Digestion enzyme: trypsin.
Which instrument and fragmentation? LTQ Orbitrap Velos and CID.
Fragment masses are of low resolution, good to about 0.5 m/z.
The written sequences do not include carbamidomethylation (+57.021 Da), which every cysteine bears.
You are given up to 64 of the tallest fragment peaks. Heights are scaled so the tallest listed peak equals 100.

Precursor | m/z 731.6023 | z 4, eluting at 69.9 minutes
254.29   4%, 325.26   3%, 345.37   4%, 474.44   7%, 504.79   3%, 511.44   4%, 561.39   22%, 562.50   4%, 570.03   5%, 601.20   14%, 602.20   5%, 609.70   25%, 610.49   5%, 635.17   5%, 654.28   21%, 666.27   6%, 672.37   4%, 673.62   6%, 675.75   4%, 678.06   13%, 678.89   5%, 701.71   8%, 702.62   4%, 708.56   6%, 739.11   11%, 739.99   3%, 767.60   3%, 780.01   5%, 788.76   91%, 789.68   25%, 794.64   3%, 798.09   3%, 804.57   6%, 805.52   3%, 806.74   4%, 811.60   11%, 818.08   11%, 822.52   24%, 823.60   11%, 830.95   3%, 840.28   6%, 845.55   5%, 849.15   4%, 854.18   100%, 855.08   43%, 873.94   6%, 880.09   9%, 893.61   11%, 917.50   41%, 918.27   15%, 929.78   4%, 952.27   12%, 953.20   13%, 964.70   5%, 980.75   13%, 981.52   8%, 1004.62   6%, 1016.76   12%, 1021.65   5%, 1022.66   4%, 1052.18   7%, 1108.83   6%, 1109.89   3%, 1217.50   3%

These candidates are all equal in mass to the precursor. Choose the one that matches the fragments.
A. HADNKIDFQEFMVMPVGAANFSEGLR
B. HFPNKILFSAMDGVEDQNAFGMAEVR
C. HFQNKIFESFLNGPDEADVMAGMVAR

The answer is A, HADNKIDFQEFMVMPVGAANFSEGLR. Matched b and y fragment ions: 29 for A, 9 for B and 10 for C.

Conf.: 99%
Peaks accounted for: y3+ (345.37) | y4+ (474.44) | y5+ (561.39) | y5+ isotope (562.50) | y12++ (609.70) | b17+++ (654.28) | b18+++ (678.06) | y6+ (708.56) | b12++ (739.11) | b13++ or b21+++ (788.76) | b7+ (794.64) | y7-H2O+ (804.57) | y7+ (822.52) | y7+ isotope (823.60) | b14++ (854.18) | y8+ (893.61) | b25+++ (917.50) | b16++ (952.27) | y9+ (964.70) | b17++ (980.75) | y10-NH3+ (1004.62) | y10+ (1021.65) | y10+ isotope (1022.66) | b20++ (1108.83)